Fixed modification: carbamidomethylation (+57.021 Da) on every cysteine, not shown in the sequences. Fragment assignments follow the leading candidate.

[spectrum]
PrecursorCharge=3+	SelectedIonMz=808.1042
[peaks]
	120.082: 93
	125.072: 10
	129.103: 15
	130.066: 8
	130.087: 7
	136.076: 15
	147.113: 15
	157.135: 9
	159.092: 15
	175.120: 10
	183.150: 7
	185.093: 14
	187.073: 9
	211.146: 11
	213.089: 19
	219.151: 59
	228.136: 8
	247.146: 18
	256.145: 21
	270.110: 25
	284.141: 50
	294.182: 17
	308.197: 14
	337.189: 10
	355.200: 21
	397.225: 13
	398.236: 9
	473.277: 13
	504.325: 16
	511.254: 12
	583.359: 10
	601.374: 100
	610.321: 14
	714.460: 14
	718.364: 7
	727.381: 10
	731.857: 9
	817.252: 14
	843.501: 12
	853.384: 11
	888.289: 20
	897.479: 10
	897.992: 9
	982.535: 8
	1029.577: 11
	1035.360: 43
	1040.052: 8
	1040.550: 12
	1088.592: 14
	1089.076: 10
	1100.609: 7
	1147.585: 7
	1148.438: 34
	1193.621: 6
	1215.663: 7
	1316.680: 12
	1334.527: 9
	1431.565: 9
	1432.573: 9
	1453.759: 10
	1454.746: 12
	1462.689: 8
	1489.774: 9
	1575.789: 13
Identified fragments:
ion	m/z
imm F	120.082
y1-H2O	129.103
y1-NH3	130.087
y1	147.113
imm W	159.092
internal LP-CO	183.150
internal PD-CO	185.093
internal DA	187.073
internal LP	211.146
internal PD	213.089
a2	219.151
internal GLG	228.136
b2	247.146
internal PDG	270.110
y2	294.182
internal LPP	308.197
y4	504.325
internal PDGLGA	511.254
y5	601.374
y6	714.460
y12-H2O^2	718.364
y12^2	727.381
y7	843.501
y16^2	897.479
y18^2	982.535
y8	1029.577
y19^2	1040.052
y19^2 isotope	1040.550
y20^2	1088.592
y9	1100.609
y10	1215.663
y11	1316.680
y12	1453.759
Interpretation: VFPDGLGAVIHTDAWELPPLFK
Estimated confidence: 0.99
Modified residues: none
Chemical formula: C117H172N26O30
Calculated mass: 2421.2733 Da
Explained intensity: 58%
Bonds covered: 15 of 21
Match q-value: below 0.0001
Measured neutral mass: 2421.291 Da
Residues whose order the peaks leave open: V1-F2, G5-L6, G7-I10, P19-L20

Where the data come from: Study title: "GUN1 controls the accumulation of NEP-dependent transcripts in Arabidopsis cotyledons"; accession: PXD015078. Species sampled: Arabidopsis thaliana. Sample details: strain: Col-0; genotype: wild type; material: seedlings (cotyledons); treatment: lincomycin; time: 6 days after sowing; extract: soluble protein fraction. The sample was digested using trypsin. Note that the instrument was Q Exactive.